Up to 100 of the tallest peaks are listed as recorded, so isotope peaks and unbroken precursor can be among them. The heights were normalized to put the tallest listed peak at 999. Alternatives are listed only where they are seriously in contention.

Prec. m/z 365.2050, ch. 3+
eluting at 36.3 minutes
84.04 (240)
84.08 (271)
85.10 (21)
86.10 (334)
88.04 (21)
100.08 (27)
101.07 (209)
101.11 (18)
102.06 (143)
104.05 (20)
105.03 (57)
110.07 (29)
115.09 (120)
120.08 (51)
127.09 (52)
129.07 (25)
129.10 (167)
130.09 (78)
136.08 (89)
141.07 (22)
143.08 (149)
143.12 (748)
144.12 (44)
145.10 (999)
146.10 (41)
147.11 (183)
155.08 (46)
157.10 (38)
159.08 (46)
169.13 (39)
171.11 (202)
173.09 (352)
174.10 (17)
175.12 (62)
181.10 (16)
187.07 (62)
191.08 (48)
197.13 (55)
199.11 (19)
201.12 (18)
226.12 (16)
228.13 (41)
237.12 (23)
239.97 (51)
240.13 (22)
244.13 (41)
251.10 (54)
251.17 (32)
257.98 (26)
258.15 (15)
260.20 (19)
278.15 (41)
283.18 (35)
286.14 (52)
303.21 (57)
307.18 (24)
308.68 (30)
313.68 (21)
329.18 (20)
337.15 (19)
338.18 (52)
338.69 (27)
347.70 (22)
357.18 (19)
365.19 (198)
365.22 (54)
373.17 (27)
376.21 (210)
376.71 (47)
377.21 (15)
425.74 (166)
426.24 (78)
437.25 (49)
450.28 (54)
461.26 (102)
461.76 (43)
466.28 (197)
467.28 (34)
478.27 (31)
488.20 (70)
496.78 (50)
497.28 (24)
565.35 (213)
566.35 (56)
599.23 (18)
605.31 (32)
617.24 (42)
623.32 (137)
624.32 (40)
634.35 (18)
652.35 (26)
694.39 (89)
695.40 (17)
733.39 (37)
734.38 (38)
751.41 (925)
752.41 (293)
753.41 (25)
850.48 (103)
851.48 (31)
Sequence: TAAVGEVYRK (almost certain)
Formula: C48H80N14O15 | Monoisotopic mass: 1092.5928 Da | Error: +0.4 ppm | Explained intensity: 75% | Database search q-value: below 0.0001 | Stretches of unproven order: none
Peaks accounted for:
- 84.04: immonium E-H2O
- 84.08: immonium K-NH3
- 101.11: immonium K
- 102.06: immonium E
- 115.09: int. AA-CO
- 129.10: y1-H2O
- 130.09: y1-NH3
- 136.08: immonium Y
- 143.08: int. AA
- 143.12: int. AV-CO
- 144.12: int. AV-CO 13C
- 145.10: a2
- 146.10: a2 13C
- 147.11: y1
- 155.08: b2-H2O
- 157.10: int. VG
- 159.08: int. GE-CO
- 171.11: int. AV
- 173.09: b2
- 174.10: b2 13C
- 187.07: int. GE
- 226.12: b3-H2O
- 228.13: int. AVG
- 244.13: b3
- 283.18: y4^2+
- 286.14: int. VGE
- 303.21: y2
- 338.69: y5-H2O^2+
- 347.70: y5^2+
- 357.18: int. AVGE
- 376.21: y6^2+
- 376.71: y6^2+ 13C
- 425.74: y7^2+
- 426.24: y7^2+ 13C
- 461.26: y8^2+
- 461.76: y8^2+ 13C
- 466.28: y3
- 467.28: y3 13C
- 496.78: y9^2+
- 497.28: y9^2+ 13C
- 565.35: y4
- 566.35: y4 13C
- 694.39: y5
- 695.40: y5 13C
- 733.39: y6-H2O
- 734.38: y6-NH3
- 751.41: y6
- 752.41: y6 13C
- 850.48: y7
- 851.48: y7 13C

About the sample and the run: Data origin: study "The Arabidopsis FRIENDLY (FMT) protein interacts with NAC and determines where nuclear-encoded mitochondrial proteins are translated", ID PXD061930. The origin of the sample is Arabidopsis thaliana. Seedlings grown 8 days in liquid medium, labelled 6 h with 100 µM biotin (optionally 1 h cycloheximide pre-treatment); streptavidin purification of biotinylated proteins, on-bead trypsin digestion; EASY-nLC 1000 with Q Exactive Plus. The sample: material: seedlings; time: 8 days growth, 6 h biotin labelling; medium: liquid medium; extract: streptavidin-purified biotinylated proteins, on-bead trypsin digest. Proteolysis: trypsin. For these measurements the instrument was Q Exactive Plus.